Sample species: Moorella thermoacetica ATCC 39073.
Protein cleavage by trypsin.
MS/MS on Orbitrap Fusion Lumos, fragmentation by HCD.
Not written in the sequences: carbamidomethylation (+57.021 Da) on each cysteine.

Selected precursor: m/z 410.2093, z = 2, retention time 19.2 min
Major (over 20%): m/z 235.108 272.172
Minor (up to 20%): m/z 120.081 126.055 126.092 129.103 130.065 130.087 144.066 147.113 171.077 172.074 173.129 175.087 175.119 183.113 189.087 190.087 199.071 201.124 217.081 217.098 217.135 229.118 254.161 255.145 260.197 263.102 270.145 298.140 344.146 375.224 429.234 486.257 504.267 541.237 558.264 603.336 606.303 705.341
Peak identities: 147.113 is y1+ +K, 260.197 is y2+ +I, 375.224 is y3+ +D, 504.267 is y4+ +E, 603.336 is y5+ +V, 217.081 is b2+ +DT, 129.103 is y1-H2O+, 130.087 is y1-NH3+, 486.257 is y4-H2O+, 199.071 is b2-H2O+, 298.140 is b3-H2O+, 189.087 is a2+, 344.146 is int(VED)
Top candidate: DTVEDIK (confidence 99%)
Formula: C34H58N8O15
Intensity explained: 27%
Bonds covered: 5 of 6
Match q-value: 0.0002
Stretches of unproven order: D1-T2